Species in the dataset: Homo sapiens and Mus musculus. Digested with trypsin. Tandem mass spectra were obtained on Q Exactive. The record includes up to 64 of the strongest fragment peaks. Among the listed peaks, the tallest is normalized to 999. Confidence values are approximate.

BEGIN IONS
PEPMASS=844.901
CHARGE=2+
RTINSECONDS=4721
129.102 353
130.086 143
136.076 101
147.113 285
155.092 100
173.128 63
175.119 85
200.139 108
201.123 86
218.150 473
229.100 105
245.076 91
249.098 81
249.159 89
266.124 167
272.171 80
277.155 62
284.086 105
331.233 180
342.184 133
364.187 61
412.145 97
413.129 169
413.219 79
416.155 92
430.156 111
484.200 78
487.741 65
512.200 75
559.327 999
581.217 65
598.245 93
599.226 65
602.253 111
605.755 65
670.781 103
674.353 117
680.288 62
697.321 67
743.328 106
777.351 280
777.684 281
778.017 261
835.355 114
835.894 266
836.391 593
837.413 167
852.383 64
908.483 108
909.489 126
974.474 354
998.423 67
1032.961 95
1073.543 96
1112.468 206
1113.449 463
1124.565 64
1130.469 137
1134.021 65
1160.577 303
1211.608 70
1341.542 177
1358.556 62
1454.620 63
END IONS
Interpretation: QGDEVSVHYDPMIAK
Estimated confidence: very high
Calculated mass: 1687.7876 Da
Backbone bonds with an ion: 10 of 14
Measured neutral mass: 1687.787 Da
What each peak is: 147.113 y1; 218.150 y2; 331.233 y3; 559.327 y5; 674.353 y6; 837.413 y7; 974.474 y8; 487.741 y8^2; 1073.543 y9; 1160.577 y10; 430.156 b4; 852.383 b8; 1130.469 b10; 1358.556 b12; 129.102 y1-H2O; 130.086 y1-NH3; 200.139 y2-H2O; 201.123 y2-NH3; 284.086 b3-NH3; 412.145 b4-H2O; 413.129 b4-NH3; 512.200 b5-NH3; 598.245 b6-H2O; 599.226 b6-NH3; 697.321 b7-H2O; 835.355 b8-NH3; 998.423 b9-NH3; 1112.468 b10-H2O; 1113.449 b10-NH3; 605.755 b11-NH3^2; 1341.542 b12-NH3; 670.781 b12-H2O^2; 1454.620 b13-NH3; 835.894 prec-H2O^2; 836.391 prec-NH3^2; 229.100 int(PM); 245.076 int(DE); 342.184 int(PMI); 413.219 int(PMIA); 416.155 int(HYD); 136.076 imm(Y)